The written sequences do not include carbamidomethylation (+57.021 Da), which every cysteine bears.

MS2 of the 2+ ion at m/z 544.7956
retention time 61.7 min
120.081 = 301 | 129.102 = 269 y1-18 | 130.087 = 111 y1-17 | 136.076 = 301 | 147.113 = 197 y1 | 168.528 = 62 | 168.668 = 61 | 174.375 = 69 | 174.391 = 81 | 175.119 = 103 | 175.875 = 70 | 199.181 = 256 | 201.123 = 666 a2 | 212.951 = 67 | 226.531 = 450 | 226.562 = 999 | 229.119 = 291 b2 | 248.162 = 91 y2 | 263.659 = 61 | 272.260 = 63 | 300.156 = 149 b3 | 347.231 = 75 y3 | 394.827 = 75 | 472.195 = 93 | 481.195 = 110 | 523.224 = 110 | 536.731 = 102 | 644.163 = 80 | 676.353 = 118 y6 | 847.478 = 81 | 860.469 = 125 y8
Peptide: DLALDVDVTK
Confidence: firm
Theoretical neutral mass: 1087.5761 Da; Error: +0.5 ppm; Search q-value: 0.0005; Source protein: Myosin 5 (FOMPIDRAFT_100965, S8DW45); Residues: 293-302

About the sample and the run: The origin of the sample is Fomitopsis pinicola. Proteins run briefly into SDS-PAGE, excised as a single band, trypsin digested; peptides analysed by LC-MS/MS on an Orbitrap (Q-Exactive HF / Exploris 480). The peptides result from digestion with trypsin. MS instrument: Orbitrap Exploris 480.